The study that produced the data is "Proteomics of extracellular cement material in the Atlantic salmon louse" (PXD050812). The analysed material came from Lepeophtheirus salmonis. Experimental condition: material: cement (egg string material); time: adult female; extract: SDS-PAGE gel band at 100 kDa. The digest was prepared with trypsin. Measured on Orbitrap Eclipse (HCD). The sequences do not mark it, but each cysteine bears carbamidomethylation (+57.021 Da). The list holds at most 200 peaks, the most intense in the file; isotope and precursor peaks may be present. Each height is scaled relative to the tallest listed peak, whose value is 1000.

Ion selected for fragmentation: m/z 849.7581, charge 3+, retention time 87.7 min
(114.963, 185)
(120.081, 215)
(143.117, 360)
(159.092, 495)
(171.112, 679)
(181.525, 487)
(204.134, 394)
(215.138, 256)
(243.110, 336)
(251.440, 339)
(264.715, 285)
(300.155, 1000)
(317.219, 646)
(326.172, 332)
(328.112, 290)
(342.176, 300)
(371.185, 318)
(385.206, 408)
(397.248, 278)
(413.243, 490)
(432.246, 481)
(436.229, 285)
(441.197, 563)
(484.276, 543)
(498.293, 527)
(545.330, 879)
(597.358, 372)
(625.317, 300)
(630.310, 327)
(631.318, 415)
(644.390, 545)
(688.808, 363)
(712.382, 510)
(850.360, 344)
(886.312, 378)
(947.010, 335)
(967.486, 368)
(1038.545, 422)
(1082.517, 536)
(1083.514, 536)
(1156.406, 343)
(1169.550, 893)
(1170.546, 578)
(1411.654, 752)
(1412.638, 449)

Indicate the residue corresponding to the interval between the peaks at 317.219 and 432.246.
Between the peaks lies a gap of 115.027, matching aspartate (D), for which the residue mass is 115.027.

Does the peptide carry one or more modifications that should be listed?
No modification to report.

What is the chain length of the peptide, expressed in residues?
23 residues in total.

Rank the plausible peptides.
VAEIALDPDLVNQSDCYVLDLGK
Match confidence: secure
Other candidates: none in contention

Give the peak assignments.
143.117: a2+ | 171.112: b2+ | 204.134: y2+ | 243.110: NQ internal | 300.155: b3+ | 317.219: y3+ | 326.172: LDP internal | 328.112: DPD internal | 342.176: VNQ internal | 385.206: AEIA internal | 413.243: b4+ | 432.246: y4+ | 441.197: LDPD internal | 484.276: b5+ | 545.330: y5+ | 597.358: b6+ | 644.390: y6+ | 712.382: b7+ | 967.486: y8+ | 1082.517: y9+ | 1083.514: y9+ 13C | 1169.550: y10+ | 1170.546: y10+ 13C | 1411.654: y12+